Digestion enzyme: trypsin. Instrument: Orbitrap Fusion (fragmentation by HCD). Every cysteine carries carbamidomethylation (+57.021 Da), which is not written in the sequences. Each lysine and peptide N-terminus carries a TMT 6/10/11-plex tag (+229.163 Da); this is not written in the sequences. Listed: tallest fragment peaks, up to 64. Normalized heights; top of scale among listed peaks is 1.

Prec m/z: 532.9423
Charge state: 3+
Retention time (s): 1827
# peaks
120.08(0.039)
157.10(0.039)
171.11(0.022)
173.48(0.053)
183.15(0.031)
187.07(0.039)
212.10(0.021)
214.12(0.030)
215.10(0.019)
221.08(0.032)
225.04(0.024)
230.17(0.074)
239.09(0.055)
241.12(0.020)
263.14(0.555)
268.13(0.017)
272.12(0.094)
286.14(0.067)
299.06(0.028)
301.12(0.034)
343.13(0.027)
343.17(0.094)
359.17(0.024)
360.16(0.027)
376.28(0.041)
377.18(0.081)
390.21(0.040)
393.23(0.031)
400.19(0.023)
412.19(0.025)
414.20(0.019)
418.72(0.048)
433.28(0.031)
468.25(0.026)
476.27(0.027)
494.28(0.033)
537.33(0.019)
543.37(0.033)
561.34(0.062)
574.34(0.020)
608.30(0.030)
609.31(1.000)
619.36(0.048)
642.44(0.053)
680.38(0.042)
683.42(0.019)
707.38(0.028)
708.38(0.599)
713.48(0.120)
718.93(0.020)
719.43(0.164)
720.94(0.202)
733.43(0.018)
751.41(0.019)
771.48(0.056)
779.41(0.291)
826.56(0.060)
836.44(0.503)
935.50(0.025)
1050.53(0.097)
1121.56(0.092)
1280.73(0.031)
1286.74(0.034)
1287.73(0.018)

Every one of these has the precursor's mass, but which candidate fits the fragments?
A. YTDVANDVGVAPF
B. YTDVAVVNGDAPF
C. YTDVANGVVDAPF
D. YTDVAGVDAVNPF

D. How many b and y ions match? 6 for A, 6 for B, 6 for C and 11 for D.

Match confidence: confident
Ions assigned: 609.31 b3 | 708.38 b4 | 263.14 y2 | 836.44 b6 | 779.41 b5 | 1050.53 b8 | 272.12 int(GVD) | 1121.56 b9 | 377.18 y3 | 230.17 whole tag | 286.14 int(DVA) | 680.38 a4 | 187.07 int(DA) | 157.10 int(GV) | 120.08 F immonium | 494.28 b2 | 393.23 b1 | 214.12 int(VN) | 360.16 y3-NH3 | 476.27 b2-H2O | 935.50 b7 | 359.17 y3-H2O | 400.19 int(DAVN) | 171.11 int(VA) | 212.10 int(NP) | 215.10 int(DV)